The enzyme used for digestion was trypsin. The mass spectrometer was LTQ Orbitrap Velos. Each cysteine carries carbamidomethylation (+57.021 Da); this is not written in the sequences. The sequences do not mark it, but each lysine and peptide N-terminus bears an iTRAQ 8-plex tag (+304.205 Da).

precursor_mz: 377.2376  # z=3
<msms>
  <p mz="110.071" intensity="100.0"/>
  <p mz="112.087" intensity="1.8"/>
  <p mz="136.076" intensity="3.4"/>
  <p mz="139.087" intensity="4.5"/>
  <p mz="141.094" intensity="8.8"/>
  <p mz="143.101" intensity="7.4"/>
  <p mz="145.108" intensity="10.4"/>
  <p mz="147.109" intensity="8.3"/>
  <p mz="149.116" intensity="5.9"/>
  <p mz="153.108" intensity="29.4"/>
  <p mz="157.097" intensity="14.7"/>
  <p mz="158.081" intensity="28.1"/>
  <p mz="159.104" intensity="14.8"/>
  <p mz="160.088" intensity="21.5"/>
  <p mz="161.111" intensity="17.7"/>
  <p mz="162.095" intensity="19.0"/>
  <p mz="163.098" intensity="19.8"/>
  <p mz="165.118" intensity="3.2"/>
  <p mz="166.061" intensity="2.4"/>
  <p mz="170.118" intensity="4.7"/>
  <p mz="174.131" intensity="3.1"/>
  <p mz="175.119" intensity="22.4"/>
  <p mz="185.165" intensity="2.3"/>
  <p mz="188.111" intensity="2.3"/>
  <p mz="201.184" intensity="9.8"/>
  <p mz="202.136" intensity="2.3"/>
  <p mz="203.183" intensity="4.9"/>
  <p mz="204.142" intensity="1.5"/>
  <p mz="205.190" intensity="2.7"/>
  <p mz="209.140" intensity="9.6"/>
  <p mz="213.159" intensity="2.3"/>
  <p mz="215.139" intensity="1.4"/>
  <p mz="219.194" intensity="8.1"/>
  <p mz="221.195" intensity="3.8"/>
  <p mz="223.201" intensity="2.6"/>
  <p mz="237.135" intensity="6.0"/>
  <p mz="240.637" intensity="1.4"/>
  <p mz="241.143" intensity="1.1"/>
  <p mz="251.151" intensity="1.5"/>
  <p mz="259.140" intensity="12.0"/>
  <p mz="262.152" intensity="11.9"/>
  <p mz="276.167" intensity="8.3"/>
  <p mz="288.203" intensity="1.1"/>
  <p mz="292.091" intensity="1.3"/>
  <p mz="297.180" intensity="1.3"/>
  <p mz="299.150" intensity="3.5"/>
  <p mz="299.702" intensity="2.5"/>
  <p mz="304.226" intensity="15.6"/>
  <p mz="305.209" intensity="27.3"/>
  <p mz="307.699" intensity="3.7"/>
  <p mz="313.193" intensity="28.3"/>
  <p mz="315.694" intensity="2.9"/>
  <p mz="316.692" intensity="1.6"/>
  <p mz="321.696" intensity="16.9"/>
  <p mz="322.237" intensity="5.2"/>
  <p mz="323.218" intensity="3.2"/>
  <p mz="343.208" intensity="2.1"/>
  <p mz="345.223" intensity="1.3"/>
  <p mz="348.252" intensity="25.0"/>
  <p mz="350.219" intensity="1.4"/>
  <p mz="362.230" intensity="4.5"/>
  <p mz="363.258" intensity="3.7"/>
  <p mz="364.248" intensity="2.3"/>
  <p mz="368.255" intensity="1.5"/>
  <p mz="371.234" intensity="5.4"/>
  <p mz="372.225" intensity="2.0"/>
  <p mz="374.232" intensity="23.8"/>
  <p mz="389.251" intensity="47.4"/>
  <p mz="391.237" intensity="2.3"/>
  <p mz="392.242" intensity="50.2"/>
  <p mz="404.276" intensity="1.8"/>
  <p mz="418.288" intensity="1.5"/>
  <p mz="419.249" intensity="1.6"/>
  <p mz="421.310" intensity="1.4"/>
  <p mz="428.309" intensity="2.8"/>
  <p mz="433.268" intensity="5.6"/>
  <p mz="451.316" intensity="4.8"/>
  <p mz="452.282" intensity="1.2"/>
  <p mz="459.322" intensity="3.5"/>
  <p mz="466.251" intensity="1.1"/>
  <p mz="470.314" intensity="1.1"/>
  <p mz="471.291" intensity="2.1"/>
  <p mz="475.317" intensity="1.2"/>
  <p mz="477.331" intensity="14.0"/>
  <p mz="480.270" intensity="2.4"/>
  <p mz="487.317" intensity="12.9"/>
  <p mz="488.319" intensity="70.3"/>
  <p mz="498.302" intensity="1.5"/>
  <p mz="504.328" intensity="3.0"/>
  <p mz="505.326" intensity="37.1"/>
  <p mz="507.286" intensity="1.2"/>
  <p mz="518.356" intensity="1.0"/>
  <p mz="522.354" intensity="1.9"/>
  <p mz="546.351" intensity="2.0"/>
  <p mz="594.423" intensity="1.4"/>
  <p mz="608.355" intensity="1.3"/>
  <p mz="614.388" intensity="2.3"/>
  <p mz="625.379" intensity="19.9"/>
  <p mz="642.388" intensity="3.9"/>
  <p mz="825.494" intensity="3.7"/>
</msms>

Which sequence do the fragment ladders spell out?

The precursor, m/z 377.2376 with charge state 3+, has neutral mass 1128.691 Da.

Reading the y ions from the C-terminus, with water plus a proton (19.018) as the start:
y1 175.119: +156.101 = R
y2 276.167: +101.048 = T
y3 389.251: +113.084 = L/I
y4 488.319: +99.068 = V
y5 625.379: +137.060 = H
Going from the last y ion to the whole peptide (MH+): 504.32 = a mass that would fit L/I + S, or T + V, after taking off the terminal +304.21

b ions in order from the N-terminus, measured from a proton (1.007):
b1 392.242: +391.235 = S with the terminal +304.21
b2 505.326: +113.084 = L/I
b3 642.388: +137.062 = H

The match is the peptide SIHVITR. Its calculated mass is 1128.692 Da. The ladders do not distinguish L from I.

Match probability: 0.99
Labelled peaks: 110.071 (imm. H) | 112.087 (imm. R-NH3) | 175.119 (y1) | 185.165 (int(VI-CO)) | 209.140 (int(HV-CO)) | 213.159 (int(VI)) | 215.139 (int(IT)) | 237.135 (int(HV)) | 251.151 (int(IH)) | 259.140 (y2-NH3) | 276.167 (y2) | 313.193 (y5(2+)) | 321.696 (b3(2+)) | 350.219 (int(IHV)) | 362.230 (b4-H2O(2+)) | 364.248 (a1) | 371.234 (b4(2+)) | 372.225 (y3-NH3) | 389.251 (y3) | 392.242 (b1) | 470.314 (y4-H2O) | 471.291 (y4-NH3) | 477.331 (a2) | 487.317 (b2-H2O) | 488.319 (y4) | 505.326 (b2) | 608.355 (y5-NH3) | 614.388 (a3) | 625.379 (y5) | 642.388 (b3)